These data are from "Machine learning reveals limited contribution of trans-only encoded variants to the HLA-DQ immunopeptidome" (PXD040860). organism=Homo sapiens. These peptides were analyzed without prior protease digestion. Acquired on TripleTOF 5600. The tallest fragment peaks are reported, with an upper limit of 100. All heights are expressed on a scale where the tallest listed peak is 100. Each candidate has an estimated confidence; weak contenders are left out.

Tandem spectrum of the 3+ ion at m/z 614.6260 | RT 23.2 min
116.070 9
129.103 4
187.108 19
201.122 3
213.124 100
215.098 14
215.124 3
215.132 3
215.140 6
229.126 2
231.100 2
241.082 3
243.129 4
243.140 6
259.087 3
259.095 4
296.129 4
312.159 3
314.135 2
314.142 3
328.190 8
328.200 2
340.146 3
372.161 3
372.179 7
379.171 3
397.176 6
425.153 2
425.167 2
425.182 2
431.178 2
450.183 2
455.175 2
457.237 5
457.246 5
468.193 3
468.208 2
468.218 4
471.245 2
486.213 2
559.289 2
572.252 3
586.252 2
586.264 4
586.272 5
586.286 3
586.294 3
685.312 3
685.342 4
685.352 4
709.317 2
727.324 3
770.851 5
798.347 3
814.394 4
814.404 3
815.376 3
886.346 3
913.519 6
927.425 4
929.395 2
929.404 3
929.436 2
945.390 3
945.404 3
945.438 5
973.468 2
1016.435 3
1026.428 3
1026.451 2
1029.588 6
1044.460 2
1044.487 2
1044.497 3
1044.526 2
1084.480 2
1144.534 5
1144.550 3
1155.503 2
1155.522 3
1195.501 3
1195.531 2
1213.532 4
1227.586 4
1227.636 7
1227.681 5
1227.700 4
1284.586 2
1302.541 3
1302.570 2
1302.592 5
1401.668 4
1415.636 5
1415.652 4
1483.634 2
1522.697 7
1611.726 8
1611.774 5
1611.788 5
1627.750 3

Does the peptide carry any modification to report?
No modifications to list.

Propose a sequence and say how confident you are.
{"DVIEEVEDSKPDTTAPP": 0.99}

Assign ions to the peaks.
116.070 is y(1); 187.108 is a(2); 213.124 is y(2); 314.135 is internal-PDT; 328.190 is b(3); 372.179 is internal-IEE; 431.178 is internal-VEDS; 457.237 is b(4); 471.245 is internal-VIEE; 586.272 is b(5); 685.342 is b(6); 770.851 is b(14)-18(2+); 814.394 is b(7); 815.376 is b(15)(2+); 929.404 is b(8); 1016.435 is b(9); 1144.534 is b(10); 1611.726 is b(15)-18; 1627.750 is y(15)

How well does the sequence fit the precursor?
The m/z should be 614.6265 in theory, so the error is -0.9 ppm.